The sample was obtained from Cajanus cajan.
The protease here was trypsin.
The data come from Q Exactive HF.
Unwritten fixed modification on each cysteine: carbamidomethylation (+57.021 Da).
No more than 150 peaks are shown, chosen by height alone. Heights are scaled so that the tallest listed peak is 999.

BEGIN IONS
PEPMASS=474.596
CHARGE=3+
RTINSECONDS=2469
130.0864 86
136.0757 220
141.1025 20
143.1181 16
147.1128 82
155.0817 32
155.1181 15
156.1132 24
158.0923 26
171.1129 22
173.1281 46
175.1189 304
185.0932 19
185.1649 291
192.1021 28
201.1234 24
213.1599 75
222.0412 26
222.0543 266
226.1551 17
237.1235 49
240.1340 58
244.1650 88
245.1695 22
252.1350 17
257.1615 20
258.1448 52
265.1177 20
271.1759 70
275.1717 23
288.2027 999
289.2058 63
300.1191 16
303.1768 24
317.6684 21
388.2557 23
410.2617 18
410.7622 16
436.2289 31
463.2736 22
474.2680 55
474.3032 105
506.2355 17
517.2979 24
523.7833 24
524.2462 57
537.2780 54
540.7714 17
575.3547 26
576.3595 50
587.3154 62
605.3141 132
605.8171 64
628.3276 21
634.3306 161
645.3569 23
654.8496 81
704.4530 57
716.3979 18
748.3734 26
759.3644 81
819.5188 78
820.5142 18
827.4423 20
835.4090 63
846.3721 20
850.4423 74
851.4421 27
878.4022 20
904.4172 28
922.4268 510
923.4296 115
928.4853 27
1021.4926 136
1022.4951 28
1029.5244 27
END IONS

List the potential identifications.
IVYTTTRPSDIR, 99%

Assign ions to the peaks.
| m/z | ion |
|---|---|
| 288.20 | y2 |
| 175.12 | y1 |
| 185.16 | a2 |
| 136.08 | immonium Y |
| 605.31 | y10 2+ |
| 654.85 | y11 2+ |
| 213.16 | b2 |
| 271.18 | y2-NH3 |
| 605.82 | y10 2+ 13C |
| 289.21 | y2 13C |
| 587.32 | y5 |
| 237.12 | y4-NH3 2+ |
| 1029.52 | y9-NH3 |
| 928.49 | y8-NH3 |
| 158.09 | y1-NH3 |
| 523.78 | y9 2+ |
| 827.44 | y7-NH3 |
| 265.12 | int(YT) |
| 185.09 | int(PS) |
| 300.12 | int(PSD) |